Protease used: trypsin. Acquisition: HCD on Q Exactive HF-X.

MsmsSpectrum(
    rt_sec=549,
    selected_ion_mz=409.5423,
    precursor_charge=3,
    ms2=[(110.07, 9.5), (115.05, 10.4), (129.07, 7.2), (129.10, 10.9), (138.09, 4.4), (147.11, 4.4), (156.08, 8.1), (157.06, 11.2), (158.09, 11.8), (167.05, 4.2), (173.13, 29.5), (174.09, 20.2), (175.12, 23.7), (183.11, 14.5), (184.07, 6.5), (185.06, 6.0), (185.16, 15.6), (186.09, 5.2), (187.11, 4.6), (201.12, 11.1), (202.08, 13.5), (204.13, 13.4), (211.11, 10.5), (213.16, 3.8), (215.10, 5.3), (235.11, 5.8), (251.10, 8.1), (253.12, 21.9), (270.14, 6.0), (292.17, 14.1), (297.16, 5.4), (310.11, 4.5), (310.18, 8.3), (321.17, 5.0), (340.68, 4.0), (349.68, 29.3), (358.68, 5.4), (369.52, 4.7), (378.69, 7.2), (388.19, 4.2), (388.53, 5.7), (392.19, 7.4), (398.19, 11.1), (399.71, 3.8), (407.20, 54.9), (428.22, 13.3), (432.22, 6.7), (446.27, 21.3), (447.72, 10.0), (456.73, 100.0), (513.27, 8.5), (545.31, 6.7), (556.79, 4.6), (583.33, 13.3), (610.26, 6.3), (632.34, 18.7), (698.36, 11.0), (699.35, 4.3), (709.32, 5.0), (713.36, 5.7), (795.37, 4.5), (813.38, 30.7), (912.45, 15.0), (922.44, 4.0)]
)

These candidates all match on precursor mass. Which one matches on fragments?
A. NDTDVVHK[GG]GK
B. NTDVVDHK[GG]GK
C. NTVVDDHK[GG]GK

The answer is NTVVDDHK[GG]GK, option C. Matches (b and y ions) = 6 for A, 8 for B and 12 for C.

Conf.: 99%
Marked peaks: [(456.73, "y7++"), (407.20, "y6++"), (813.38, "y6"), (173.13, "TV-CO internal"), (349.68, "y5++"), (446.27, "y3"), (912.45, "y7"), (183.11, "TV-H2O internal"), (292.17, "y4++"), (204.13, "y2"), (583.33, "y4"), (201.12, "TV internal"), (398.19, "y6-H2O++"), (698.36, "y5"), (129.10, "y1-H2O"), (447.72, "y7-H2O++"), (110.07, "immonium H"), (610.26, "DDHK[GG] internal"), (297.16, "b3-H2O"), (215.10, "VD internal"), (556.79, "y9++"), (187.11, "y2-NH3"), (795.37, "y6-H2O"), (147.11, "y1"), (340.68, "y5-H2O++")]